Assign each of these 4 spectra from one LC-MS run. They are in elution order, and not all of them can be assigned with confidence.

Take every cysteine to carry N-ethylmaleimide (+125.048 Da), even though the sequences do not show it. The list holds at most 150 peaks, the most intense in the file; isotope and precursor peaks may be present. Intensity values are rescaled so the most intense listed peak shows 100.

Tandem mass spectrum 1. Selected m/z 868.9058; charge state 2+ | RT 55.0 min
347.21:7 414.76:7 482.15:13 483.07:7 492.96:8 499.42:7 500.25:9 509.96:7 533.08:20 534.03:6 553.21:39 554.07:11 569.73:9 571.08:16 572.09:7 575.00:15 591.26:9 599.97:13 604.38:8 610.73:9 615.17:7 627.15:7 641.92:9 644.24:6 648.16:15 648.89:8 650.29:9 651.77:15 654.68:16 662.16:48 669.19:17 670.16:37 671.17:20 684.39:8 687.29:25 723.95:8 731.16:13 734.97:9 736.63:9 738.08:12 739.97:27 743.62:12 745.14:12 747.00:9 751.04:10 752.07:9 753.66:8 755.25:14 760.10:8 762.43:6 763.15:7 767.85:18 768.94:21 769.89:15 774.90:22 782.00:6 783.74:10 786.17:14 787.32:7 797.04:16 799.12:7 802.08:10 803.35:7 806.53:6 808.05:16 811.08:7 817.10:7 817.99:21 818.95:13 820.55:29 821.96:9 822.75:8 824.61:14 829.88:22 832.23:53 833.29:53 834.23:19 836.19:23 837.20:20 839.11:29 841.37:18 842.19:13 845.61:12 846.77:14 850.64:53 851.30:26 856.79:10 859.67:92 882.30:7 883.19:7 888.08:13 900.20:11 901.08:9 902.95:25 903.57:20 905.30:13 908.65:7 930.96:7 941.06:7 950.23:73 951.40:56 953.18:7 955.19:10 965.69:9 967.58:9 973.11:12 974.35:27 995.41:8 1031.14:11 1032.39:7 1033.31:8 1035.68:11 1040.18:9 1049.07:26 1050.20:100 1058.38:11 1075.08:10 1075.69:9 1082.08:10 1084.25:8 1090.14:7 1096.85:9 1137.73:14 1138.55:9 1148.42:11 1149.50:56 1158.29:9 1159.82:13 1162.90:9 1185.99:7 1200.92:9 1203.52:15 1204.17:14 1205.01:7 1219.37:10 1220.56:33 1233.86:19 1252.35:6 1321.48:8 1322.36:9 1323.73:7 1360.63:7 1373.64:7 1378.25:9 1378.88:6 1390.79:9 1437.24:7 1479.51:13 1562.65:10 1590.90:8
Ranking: {"QETGTAVVN(+0.98)GMDWTAR": 0.85}
Fragment assignments: 347.21 y3, 500.25 b5-NH3, 610.73 y11²⁺, 648.16 y5, 669.19 b7-H2O, 687.29 b7, 836.19 y7, 859.67 prec-H2O²⁺, 951.40 y8, 1032.39 y9-H2O, 1033.31 y9-NH3, 1149.50 y10, 1203.52 y11-NH3, 1220.56 y11, 1321.48 y12, 1360.63 y13-H2O, 1373.64 b13-NH3, 1479.51 y14, 1562.65 b15

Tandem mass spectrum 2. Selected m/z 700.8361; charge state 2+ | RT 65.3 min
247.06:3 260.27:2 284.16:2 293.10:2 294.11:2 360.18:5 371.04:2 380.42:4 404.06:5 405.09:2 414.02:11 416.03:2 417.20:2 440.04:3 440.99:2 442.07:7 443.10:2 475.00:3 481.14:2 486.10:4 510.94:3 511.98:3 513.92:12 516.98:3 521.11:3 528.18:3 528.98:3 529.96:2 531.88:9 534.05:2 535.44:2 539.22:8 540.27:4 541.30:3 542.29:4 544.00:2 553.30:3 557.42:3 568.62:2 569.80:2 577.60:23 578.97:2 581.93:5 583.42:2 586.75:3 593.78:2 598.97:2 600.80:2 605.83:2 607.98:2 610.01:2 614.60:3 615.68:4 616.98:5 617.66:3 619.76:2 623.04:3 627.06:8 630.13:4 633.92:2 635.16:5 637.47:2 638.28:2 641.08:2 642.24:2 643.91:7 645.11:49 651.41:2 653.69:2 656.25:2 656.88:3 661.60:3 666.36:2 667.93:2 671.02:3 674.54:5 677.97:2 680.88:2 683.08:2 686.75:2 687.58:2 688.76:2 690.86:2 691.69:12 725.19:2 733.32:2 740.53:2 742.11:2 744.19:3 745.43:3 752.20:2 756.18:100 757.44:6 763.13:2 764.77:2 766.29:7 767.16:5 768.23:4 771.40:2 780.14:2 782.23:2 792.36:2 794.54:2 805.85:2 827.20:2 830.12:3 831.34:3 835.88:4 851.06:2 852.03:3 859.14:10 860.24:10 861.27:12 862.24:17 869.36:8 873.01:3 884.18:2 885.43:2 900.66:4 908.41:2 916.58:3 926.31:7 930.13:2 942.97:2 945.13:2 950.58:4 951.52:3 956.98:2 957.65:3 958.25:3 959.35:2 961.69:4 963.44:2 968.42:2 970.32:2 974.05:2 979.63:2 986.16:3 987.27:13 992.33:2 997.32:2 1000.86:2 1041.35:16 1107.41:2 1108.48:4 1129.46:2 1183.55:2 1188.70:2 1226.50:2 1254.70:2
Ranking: {"MDIN(+0.98)GLPMNPAAR": 0.99}
Fragment assignments: 414.02 y4, 475.00 b4, 513.92 b5-H2O, 528.18 y5, 531.88 b5, 577.60 y11²⁺, 627.06 b6-H2O, 645.11 b6, 691.69 prec-H2O²⁺, 742.11 b7, 756.18 y7, 869.36 y8, 926.31 y9, 987.27 b9, 1041.35 y10

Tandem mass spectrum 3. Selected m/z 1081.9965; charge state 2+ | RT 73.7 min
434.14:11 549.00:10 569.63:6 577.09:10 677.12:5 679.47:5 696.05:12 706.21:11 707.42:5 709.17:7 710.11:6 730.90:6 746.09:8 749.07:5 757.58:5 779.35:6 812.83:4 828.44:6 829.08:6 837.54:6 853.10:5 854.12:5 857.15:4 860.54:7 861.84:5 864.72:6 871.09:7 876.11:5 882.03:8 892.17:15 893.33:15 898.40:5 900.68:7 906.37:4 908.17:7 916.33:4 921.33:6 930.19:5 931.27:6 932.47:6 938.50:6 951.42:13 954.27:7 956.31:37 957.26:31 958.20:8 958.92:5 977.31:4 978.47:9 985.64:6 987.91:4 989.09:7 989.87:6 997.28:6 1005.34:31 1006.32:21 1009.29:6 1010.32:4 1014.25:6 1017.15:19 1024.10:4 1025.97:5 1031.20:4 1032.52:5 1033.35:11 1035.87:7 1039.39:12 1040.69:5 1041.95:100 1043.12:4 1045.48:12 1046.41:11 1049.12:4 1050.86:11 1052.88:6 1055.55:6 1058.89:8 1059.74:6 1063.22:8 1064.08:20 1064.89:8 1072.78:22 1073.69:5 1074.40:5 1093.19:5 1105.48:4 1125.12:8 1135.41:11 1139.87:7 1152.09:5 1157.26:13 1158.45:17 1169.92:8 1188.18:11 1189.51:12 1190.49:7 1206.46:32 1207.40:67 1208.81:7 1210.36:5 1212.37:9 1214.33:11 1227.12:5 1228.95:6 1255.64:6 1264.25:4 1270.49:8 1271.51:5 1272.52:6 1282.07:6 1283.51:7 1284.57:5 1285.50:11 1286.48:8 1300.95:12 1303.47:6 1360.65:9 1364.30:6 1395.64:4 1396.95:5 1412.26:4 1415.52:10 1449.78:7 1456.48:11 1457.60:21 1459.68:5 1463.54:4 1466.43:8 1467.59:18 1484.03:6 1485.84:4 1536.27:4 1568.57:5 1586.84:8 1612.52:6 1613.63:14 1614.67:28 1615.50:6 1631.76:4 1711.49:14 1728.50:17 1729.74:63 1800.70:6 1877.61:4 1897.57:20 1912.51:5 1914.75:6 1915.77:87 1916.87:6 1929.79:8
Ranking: {"ERYQEWLSN(+0.98)PYFDADTK": 0.55, "ERYQEWLSNPYFDADTK at M+1": 0.35}
A deamidated peptide is hard to tell from a heavier isotope of the unmodified one.
Fragment assignments (top candidate): 434.14 y4, 577.09 b4, 706.21 b5, 956.31 y8, 1005.34 b7, 1006.32 b7 iso1, 1072.78 prec-H2O²⁺, 1074.40 b8-H2O, 1158.45 y10, 1189.51 b9-H2O, 1207.40 b9, 1457.60 y12, 1467.59 b11, 1568.57 y13-H2O, 1614.67 b12, 1615.50 b12 iso1, 1729.74 b13, 1800.70 b14, 1915.77 b15, 1916.87 b15 iso1

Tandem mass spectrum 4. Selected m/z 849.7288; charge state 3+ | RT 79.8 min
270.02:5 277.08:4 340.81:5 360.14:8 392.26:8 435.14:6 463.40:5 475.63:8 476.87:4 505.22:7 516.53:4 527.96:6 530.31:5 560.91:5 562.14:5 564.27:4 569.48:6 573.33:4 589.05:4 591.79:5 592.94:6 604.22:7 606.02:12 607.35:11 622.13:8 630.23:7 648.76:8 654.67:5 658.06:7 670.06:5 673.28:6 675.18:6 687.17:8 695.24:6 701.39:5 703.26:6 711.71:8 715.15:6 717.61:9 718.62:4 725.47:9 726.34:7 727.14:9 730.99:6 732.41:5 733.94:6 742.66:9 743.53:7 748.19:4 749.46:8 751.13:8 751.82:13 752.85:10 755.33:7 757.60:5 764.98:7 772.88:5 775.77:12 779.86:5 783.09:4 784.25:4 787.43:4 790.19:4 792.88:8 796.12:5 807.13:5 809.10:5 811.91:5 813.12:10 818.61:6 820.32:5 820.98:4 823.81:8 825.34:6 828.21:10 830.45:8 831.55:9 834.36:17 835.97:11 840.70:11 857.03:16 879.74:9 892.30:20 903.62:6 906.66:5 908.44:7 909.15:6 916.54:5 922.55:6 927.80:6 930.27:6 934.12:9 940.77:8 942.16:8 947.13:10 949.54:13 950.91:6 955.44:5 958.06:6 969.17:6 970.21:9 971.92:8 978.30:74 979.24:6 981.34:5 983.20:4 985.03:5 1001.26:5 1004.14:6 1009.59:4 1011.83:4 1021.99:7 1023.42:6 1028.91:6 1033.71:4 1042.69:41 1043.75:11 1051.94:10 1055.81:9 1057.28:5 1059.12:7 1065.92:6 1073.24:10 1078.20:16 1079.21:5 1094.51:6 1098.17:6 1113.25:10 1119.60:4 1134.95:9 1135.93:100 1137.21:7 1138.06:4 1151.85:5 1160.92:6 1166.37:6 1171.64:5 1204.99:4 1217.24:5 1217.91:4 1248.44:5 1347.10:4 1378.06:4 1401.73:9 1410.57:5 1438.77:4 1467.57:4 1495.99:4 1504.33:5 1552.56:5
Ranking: no reliable match

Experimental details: Protease used: trypsin. Run on Orbitrap Fusion Lumos, fragmented with CID. Fragment m/z values are accurate only to about 0.5.